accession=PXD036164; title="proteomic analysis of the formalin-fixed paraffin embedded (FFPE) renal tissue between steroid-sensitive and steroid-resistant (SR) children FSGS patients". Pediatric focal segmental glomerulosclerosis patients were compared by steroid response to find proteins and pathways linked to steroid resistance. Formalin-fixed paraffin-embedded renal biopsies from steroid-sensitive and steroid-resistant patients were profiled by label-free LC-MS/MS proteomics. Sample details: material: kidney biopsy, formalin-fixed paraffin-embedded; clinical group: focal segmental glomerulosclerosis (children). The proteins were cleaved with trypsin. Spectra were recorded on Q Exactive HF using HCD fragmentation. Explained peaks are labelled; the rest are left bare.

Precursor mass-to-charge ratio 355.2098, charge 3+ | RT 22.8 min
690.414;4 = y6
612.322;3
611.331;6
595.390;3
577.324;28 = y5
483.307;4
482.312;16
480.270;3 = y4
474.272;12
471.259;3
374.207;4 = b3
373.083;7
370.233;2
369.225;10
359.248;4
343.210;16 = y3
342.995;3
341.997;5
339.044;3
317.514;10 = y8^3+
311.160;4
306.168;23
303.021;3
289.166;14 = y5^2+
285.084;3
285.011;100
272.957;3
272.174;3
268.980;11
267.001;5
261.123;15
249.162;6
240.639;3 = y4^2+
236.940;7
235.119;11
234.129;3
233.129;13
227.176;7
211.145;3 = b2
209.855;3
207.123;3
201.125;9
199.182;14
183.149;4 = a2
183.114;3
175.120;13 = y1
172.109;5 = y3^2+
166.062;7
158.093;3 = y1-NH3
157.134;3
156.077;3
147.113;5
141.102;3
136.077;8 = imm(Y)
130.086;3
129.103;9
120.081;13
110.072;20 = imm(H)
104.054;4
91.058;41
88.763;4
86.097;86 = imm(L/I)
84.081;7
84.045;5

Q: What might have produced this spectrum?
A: LPYLPHPAR (prob. 0.99)